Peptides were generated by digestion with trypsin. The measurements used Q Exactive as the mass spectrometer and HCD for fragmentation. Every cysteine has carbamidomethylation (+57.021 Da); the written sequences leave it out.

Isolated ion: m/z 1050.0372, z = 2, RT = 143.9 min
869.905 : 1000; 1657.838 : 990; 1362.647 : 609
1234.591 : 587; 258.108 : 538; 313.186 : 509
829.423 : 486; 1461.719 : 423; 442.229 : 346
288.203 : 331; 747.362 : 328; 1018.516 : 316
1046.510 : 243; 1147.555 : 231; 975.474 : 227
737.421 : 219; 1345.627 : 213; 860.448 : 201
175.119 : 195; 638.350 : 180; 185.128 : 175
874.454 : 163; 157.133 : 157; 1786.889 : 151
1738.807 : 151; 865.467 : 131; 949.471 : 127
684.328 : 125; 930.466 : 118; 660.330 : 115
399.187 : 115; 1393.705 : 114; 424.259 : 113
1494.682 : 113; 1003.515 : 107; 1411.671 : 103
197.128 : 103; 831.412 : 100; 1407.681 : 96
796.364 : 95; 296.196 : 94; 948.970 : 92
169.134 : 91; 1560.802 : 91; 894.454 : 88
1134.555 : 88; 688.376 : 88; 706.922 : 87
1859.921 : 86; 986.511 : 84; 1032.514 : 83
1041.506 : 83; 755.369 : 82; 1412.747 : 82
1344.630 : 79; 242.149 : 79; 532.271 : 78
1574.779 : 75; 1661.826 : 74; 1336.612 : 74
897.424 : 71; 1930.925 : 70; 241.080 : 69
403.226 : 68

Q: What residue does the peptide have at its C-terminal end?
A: R = arginine.

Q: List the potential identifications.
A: AIQEPVVQSTADLSQEDIR
ID confidence: confident, 99%
Could also be: none in contention

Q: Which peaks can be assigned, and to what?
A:
a2 157.13
int(PV-CO) 169.13
y1 175.12
b2 185.13
int(PV) 197.13
int(IQ) 242.15
int(QE) 258.11
y2 288.20
int(PVV) 296.20
b3 313.19
y3 403.23
b4 442.23
y4 532.27
b6 638.35
y5 660.33
b7 737.42
y6 747.36
y15²⁺ 829.42
y7 860.45
y17-H2O²⁺ 948.97
y17-H2O²⁺+i 949.47
y8 975.47
y9 1046.51
y10 1147.56
y11 1234.59
y12-H2O 1344.63
y12-NH3 1345.63
y12 1362.65
y13 1461.72
y15 1657.84
y16 1786.89

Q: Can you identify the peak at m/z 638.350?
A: That peak, m/z 638.350, is b6: the first 6 residues (AIQEPV), charge 1+.

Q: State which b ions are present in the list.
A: b2, b3, b4, b6 and b7.

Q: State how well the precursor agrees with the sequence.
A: The theoretical m/z is 1050.0344, which gives an error of +2.7 ppm.

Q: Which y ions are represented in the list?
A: y1, y2, y3, y4, y5, y6, y7, y8, y9, y10, y11, y12, y13, y15 and y16.